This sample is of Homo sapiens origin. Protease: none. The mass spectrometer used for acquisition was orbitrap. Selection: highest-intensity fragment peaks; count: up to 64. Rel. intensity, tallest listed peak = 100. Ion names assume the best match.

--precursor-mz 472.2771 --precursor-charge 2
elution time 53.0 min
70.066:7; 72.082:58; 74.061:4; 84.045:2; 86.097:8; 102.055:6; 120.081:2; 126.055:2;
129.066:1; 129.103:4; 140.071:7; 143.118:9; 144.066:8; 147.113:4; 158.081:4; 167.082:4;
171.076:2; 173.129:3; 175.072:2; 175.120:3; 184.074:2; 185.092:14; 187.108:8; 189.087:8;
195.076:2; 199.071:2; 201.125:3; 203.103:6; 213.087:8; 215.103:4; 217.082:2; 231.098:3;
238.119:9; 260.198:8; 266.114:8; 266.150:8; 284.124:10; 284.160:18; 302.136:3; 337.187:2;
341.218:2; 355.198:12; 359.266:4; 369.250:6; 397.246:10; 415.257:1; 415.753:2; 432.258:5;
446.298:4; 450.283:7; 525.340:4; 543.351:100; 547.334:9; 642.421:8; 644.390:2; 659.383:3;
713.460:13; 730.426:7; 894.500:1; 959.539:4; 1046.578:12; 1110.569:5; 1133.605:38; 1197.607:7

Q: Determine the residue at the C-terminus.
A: Lysine (K)

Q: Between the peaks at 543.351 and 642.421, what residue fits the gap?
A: The separation is 99.070, consistent with valine (V) at residue mass 99.068.

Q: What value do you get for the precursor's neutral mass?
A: Subtract 1.00728 from the m/z and multiply the result by 2: 942.540 Da.

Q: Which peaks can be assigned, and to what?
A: y1 +K 147.113 | y2 +L 260.198 | y3 +V 359.266 | y4 +S 446.298 | y5 +P 543.351 | y6 +V 642.421 | y7 +A 713.460 | b2 +ET 231.098 | b3 +A 302.136 | y1-H2O 129.103 | y5-H2O 525.340 | b2-H2O 213.087 | b3-H2O 284.124 | a1 102.055 | a2 203.103 | internal PS-H2O 167.082 | internal PS 185.092 | internal SV 187.108 | internal VPS-H2O 266.150 | internal VPS 284.160 | internal AVPS 355.198 | internal PSVL 397.246 | P immonium 70.066 | V immonium 72.082 | T immonium 74.061 | E-H2O immonium 84.045 | L/I immonium 86.097

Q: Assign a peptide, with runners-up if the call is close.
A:
- ETAVPSVLK | 99%

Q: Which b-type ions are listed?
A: b2 and b3.

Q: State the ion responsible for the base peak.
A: The ion at m/z 543.351 is y5, corresponding to the last 5 residues (PSVLK), charge 1+.

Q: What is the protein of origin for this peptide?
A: Exportin-6 (XPO6, Q96QU8), residues 606 to 614.

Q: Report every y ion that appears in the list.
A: y1, y2, y3, y4, y5, y6 and y7.